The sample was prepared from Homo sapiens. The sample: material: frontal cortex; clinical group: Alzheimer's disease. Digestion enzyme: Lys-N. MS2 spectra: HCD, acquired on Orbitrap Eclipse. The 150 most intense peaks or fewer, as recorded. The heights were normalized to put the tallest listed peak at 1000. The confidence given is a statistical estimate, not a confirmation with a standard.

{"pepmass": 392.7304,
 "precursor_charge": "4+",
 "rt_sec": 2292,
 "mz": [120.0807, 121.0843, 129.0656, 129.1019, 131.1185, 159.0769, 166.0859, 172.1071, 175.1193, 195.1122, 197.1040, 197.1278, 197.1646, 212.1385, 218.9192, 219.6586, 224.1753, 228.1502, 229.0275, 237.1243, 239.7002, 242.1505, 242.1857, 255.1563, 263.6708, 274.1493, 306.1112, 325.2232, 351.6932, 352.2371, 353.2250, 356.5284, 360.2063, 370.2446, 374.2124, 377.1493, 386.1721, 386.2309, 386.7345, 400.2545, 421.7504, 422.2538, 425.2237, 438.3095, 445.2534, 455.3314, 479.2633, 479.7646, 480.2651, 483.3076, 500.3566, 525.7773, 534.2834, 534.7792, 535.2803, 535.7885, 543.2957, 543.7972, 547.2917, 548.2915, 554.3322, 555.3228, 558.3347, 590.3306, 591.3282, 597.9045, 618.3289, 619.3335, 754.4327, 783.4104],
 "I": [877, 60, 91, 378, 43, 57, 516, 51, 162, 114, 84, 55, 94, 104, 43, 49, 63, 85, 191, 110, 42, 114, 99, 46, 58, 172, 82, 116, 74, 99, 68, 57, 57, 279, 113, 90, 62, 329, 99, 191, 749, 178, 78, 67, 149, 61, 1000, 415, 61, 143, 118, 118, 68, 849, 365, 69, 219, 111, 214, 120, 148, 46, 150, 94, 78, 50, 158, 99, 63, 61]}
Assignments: 129.0656 int AG | 175.1193 y1 | 224.1753 b2-H2O | 242.1505 int IQ | 242.1857 b2 | 352.2371 b3-H2O | 370.2446 b3 | 374.2124 y3 | 386.2309 y7^2+ | 386.7345 y7^2+ M+1 | 421.7504 y8^2+ | 422.2538 y8^2+ M+1 | 445.2534 y4 | 479.2633 y9^2+ | 479.7646 y9^2+ M+1 | 480.2651 y9^2+ M+2 | 534.2834 y10-H2O^2+ | 534.7792 y10-NH3^2+ | 535.2803 y10-NH3^2+ M+1 | 543.2957 y10^2+ | 543.7972 y10^2+ M+1 | 558.3347 y5 | 754.4327 y7-NH3
Peptide matches:
  KIQLQDAGRIAAQR 0.99
PTMs: none; Theoretical neutral mass: 1566.8954 Da; Mass error: -1.9 ppm; Explained intensity: 50%; Cleavages seen: 10 of 13; From protein: Mitochondrial glutamate carrier 1 (SLC25A22, Q9H936); Location: 128-141; Observed mass: 1566.892 Da; Residues whose order the peaks leave open: K1-I2, G8-R9, A12-Q13